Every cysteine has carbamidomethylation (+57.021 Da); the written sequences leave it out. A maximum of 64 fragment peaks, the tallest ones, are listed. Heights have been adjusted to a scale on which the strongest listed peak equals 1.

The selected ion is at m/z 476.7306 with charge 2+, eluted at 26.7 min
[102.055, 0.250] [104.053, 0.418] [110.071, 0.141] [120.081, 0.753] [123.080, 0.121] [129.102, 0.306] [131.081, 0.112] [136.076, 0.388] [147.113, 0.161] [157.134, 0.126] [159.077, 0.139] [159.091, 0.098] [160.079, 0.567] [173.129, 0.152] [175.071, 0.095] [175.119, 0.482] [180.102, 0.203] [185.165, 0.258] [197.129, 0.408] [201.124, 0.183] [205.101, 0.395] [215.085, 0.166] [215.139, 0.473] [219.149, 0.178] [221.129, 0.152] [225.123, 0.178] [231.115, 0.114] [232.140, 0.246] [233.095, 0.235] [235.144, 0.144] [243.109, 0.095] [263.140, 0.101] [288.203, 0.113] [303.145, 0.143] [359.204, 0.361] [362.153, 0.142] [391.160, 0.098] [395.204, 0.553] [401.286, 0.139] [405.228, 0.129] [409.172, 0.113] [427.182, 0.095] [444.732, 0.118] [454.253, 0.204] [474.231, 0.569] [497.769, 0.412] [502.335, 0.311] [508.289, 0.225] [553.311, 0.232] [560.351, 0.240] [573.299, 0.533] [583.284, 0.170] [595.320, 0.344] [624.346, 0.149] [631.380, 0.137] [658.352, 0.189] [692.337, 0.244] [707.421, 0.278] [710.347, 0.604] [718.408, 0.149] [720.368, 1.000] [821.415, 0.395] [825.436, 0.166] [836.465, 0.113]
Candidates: {"MTFVDSPR": "near certain"}
Modifications: none; Chemical formula: C41H65N11O13S; Monoisotopic mass: 951.4484 Da; Protein: ABC transporter permease (C0Q91_24420, A0A2A2UPQ8); Protein positions: 295-302; Stretches of unproven order: S6-P7
Annotation:
| m/z | ion |
|---|---|
| 175.119 | y1 |
| 359.204 | y3 |
| 474.231 | y4 |
| 573.299 | y5 |
| 720.368 | y6 |
| 821.415 | y7 |
| 233.095 | b2 |
| 215.085 | b2-18 |
| 362.153 | b3-18 |
| 205.101 | a2 |
| 104.053 | M immonium |
| 120.081 | F immonium |
Another precursor seems to contribute: IARPDASSETLIR, 3+, precursor 476.93. Ions: y2 288.203, y3 401.286, y4 502.335, b5 553.311, b6 624.346, y5 631.380, y6 718.408

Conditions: Proteins were proteolysed with trypsin. Instrument: Orbitrap Exploris 480, HCD.